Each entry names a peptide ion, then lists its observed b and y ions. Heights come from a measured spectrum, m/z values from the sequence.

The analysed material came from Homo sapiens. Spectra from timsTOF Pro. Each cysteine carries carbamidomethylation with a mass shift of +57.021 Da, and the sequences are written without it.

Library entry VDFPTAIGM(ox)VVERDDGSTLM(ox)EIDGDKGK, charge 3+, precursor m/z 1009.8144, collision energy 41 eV
(215.103,26) = b2
(332.229,14) = y3
(362.171,100) = b3
(431.219,14) = y8(2+)
(504.278,13) = y5
(560.271,12) = b5
(619.305,6) = y6
(631.309,23) = b6
(683.830,33) = y13(2+)
(741.343,23) = y14(2+)
(744.393,35) = b7
(861.431,30) = y8
(948.450,8) = b9
(990.963,30) = y18(2+)
(1008.467,28) = y9
(1010.488,64) = b19(2+)
(1040.497,32) = y19(2+)
(1114.015,41) = y20(2+)
(1142.525,30) = y21(2+)
(1148.527,36) = b21(2+)
(1199.067,24) = y22(2+)
(1234.586,24) = y23(2+)
(1262.583,28) = b23(2+)
(1285.110,26) = y24(2+)
(1333.636,12) = y25(2+)
(1407.170,25) = y26(2+)

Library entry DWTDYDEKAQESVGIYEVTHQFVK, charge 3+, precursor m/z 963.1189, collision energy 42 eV
(302.114,32) = b2
(393.250,70) = y3
(403.161,91) = b3
(429.745,85) = y7(2+)
(494.267,82) = y8(2+)
(518.188,34) = b4
(521.308,33) = y4
(575.798,100) = y9(2+)
(632.340,59) = y10(2+)
(660.851,65) = y11(2+)
(710.385,29) = y12(2+)
(759.415,68) = y6
(812.842,75) = b14(2+)
(858.483,29) = y7
(987.526,54) = y8
(1046.539,67) = y18(2+)
(1053.416,58) = b8
(1124.453,65) = b9
(1150.589,13) = y9
(1252.512,35) = b10
(1293.622,82) = y22(2+)
(1320.695,28) = y11

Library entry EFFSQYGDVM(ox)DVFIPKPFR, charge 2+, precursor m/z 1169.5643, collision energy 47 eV
(277.118,51) = b2
(322.187,48) = y2
(419.240,56) = y3
(424.187,41) = b3
(547.335,22) = y4
(639.277,37) = b5
(644.388,79) = y5
(757.472,75) = y6
(802.341,65) = b6
(859.362,75) = b7
(904.540,23) = y7
(974.389,10) = b8
(1003.609,100) = y8
(1073.457,45) = b9
(1118.636,27) = y9
(1265.671,24) = y10
(1364.740,21) = y11
(1479.766,11) = y12
(1536.788,75) = y13
(1694.741,10) = b14

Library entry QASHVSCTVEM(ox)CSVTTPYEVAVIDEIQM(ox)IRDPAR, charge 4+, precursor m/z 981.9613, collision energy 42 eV
(343.209,77) = y3
(424.194,34) = b4
(523.262,9) = b5
(550.245,87) = b10(2+)
(614.337,21) = y5
(623.763,40) = b11(2+)
(703.779,81) = b12(2+)
(736.880,53) = y12(2+)
(747.294,55) = b13(2+)
(770.325,38) = b7
(786.414,53) = y13(2+)
(796.829,41) = b14(2+)
(871.373,20) = b8
(871.467,35) = y15(2+)
(897.876,84) = b16(2+)
(935.988,32) = y16(2+)
(970.441,49) = b9
(1017.520,23) = y17(2+)
(1066.046,57) = y18(2+)
(1099.484,59) = b10
(1116.570,65) = y19(2+)
(1167.094,100) = y20(2+)
(1216.628,10) = y21(2+)
(1227.043,21) = b22(2+)
(1246.519,11) = b11
(1260.144,50) = y22(2+)
(1283.585,37) = b23(2+)

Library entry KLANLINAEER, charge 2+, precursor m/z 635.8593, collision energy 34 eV
(242.186,11) = b2
(304.162,33) = y2
(313.223,30) = b3
(433.204,17) = y3
(504.241,13) = y4
(540.350,26) = b5
(618.284,66) = y5
(653.434,20) = b6
(731.368,100) = y6
(767.477,3) = b7
(838.515,16) = b8
(844.452,23) = y7
(958.495,22) = y8
(967.557,17) = b9
(1029.532,77) = y9
(1096.600,3) = b10
(1142.616,25) = y10

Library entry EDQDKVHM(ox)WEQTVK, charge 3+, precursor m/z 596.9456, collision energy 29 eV
(245.077,26) = b2
(246.181,44) = y2
(347.229,25) = y3
(373.135,43) = b3
(395.708,65) = y6(2+)
(426.696,26) = b7(2+)
(469.226,31) = y7(2+)
(475.287,19) = y4
(500.214,37) = b8(2+)
(537.755,77) = y8(2+)
(587.290,46) = y9(2+)
(604.330,54) = y5
(616.257,15) = b5
(651.337,42) = y10(2+)
(657.775,83) = b10(2+)
(708.851,100) = y11(2+)
(715.326,28) = b6
(721.804,41) = b11(2+)
(772.328,31) = b12(2+)
(772.880,23) = y12(2+)
(790.409,62) = y6
(830.393,38) = y13(2+)
(852.385,26) = b7
(937.445,30) = y7
(1173.572,36) = y9

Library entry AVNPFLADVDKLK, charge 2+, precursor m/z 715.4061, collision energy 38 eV
(260.197,7) = y2
(285.156,19) = b3
(382.208,8) = b4
(388.292,30) = y3
(503.319,16) = y4
(529.277,20) = b5
(602.387,21) = y5
(642.361,7) = b6
(713.398,7) = b7
(717.414,62) = y6
(788.451,100) = y7
(828.425,6) = b8
(901.535,67) = y8
(1048.604,29) = y9
(1145.656,48) = y10
(1259.699,15) = y11
(1283.699,2) = b12

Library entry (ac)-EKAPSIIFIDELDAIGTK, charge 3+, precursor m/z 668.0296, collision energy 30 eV
(371.193,16) = b3
(418.266,36) = y4
(464.761,61) = b8(2+)
(489.303,48) = y5
(537.787,66) = y10(2+)
(555.277,31) = b5
(604.330,100) = y6
(611.322,46) = y11(2+)
(668.361,18) = b6
(717.414,46) = y7
(781.445,26) = b7
(846.457,46) = y8
(849.453,56) = b15(2+)
(928.514,36) = b8
(961.484,77) = y9
(1074.568,35) = y10
(1156.625,29) = b10
(1221.636,29) = y11

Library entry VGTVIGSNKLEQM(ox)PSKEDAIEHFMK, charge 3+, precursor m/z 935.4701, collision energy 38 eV
(258.145,65) = b3
(278.153,68) = y2
(357.213,43) = b4
(470.297,43) = b5
(562.281,47) = y4
(614.351,77) = b7
(687.358,53) = b13(2+)
(716.350,15) = y12(2+)
(779.401,95) = b15(2+)
(804.407,15) = y6
(875.444,26) = y7
(965.483,57) = b18(2+)
(974.961,100) = y16(2+)
(990.471,67) = y8
(1096.030,45) = y18(2+)
(1098.615,72) = b11
(1119.514,52) = y9
(1122.065,53) = b21(2+)
(1168.057,14) = y20(2+)
(1190.594,34) = b22(2+)
(1224.599,12) = y21(2+)
(1264.129,64) = b23(2+)
(1329.649,51) = b24(2+)
(1373.709,28) = b13
(1431.694,16) = y12

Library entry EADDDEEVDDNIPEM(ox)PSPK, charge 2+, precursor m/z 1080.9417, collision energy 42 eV
(244.166,28) = y2
(316.114,24) = b3
(331.198,24) = y3
(428.250,46) = y4
(431.141,24) = b4
(546.168,37) = b5
(575.286,39) = y5
(675.210,18) = b6
(704.328,21) = y6
(801.381,100) = y7
(804.253,40) = b7
(903.321,13) = b8
(914.465,34) = y8
(1018.348,4) = b9
(1028.508,10) = y9
(1133.375,10) = b10
(1143.535,8) = y10
(1247.418,30) = b11
(1258.562,34) = y11
(1357.630,4) = y12
(1360.502,25) = b12
(1457.555,8) = b13
(1486.673,17) = y13